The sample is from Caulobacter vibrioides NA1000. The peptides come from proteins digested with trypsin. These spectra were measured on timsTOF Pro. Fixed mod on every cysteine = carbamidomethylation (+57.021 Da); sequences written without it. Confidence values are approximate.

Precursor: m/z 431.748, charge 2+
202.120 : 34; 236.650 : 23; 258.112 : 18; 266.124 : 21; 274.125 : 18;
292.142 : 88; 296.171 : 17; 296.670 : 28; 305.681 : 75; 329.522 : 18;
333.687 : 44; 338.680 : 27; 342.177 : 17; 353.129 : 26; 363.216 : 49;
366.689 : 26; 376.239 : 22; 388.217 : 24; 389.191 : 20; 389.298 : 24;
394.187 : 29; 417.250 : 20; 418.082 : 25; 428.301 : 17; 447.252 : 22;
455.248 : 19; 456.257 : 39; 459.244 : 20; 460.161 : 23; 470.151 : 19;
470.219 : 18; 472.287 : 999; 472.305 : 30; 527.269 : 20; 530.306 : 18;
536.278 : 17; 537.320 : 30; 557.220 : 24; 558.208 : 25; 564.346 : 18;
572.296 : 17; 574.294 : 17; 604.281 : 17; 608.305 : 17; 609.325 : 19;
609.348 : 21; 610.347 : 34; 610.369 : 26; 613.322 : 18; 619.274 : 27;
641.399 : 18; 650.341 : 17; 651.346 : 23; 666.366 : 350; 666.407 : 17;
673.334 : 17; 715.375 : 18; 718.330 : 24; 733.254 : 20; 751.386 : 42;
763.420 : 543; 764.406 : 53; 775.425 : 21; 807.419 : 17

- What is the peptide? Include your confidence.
  1. VPGHPLSR	98%

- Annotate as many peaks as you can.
  y4 = 472.287 | y7 = 763.420 | y6 = 666.366 | int(PGH) = 292.142 | y6++ = 333.687 | y4++ = 236.650 | y5 = 609.348 | int(PGHP) = 389.191 | y5-H2O++ = 296.171

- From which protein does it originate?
  Threonylcarbamoyl-AMP synthase (CCNA_03501, A0A0H3CDG1), residues 130 to 137.

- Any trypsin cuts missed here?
  Count: 0.

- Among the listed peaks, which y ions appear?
  y4, y5, y6 and y7.

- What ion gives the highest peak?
  Ion: y4. m/z: 472.287. Corresponds to the last 4 residues (PLSR), charge 1+.